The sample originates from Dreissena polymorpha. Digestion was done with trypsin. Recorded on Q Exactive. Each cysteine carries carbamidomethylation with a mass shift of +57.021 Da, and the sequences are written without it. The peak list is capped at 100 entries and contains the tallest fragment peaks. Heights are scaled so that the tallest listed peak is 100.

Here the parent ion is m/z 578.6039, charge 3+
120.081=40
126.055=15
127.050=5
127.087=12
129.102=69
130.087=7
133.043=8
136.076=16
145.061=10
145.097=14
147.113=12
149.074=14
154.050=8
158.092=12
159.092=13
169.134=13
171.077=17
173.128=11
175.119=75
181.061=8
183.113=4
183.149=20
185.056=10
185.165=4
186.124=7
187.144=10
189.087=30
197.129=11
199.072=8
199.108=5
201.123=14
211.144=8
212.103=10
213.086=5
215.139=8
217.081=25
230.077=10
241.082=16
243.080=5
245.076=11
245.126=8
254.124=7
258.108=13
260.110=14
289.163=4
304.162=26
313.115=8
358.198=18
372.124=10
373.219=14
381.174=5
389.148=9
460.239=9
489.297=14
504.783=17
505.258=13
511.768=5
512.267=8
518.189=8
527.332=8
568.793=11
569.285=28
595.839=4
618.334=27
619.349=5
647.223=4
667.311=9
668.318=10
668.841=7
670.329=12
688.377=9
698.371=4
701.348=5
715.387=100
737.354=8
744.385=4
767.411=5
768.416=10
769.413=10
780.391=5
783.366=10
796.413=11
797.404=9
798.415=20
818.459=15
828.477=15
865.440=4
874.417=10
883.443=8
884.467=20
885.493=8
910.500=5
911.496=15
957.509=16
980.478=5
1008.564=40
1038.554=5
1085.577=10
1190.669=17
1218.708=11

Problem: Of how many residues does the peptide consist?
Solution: Peptide length = 13 residues.

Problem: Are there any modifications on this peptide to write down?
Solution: No, nothing to report.

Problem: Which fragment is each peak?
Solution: y1 +R = 175.119, y3 +WK = 489.297, y4 +E = 618.334, y5 +P = 715.387, y5(2+) = 358.198, y6 +L = 828.477, y7 +E = 957.509, y8 +Q = 1085.577, b2 +MQ = 260.110, b3 +E = 389.148, b4 +E = 518.189, y1-NH3 = 158.092, y5-NH3 = 698.371, b2-NH3 = 243.080, b3-NH3 = 372.124, Imm-W = 159.092

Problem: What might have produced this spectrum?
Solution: {"MQEEMQELPEWKR": "high"}

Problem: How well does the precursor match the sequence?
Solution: Error in ppm: -0.8 (calculated m/z 578.6044).

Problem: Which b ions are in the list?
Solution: b2, b3 and b4.

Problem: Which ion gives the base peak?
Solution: Peak at m/z 715.387, assigned y5: the last 5 residues (PEWKR), charge 1+.

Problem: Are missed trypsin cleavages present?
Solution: The sequence shows 1: after K12.